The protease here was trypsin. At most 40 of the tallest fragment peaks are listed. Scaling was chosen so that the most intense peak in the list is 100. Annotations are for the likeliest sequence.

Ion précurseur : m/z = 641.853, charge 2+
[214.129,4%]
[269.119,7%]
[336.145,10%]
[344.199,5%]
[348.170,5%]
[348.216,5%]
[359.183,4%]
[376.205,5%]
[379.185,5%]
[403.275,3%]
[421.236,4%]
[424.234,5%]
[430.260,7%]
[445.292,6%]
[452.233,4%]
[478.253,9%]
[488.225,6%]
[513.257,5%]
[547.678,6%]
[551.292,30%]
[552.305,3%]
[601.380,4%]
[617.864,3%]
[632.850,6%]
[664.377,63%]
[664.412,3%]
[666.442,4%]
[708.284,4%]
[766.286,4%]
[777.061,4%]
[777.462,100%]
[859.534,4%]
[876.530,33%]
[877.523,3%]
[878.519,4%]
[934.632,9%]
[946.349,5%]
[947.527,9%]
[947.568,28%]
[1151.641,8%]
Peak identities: y4 = 551.29 | y5 +L = 664.38 | y6 +L = 777.46 | y7 +V = 876.53 | y8 +A = 947.57 | y7-NH3++ = 430.26 | precursor-H2O++ = 632.85
Possible sequences:
- MGFAVLLVNYR (prob. 99%)
Theoretical neutral mass: 1281.6904 Da
Matched intensity: 61%
Bonds covered: 5 of 10
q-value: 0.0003
Neutral mass: 1281.691 Da
Residues whose order the peaks leave open: M1-F3, V8-R11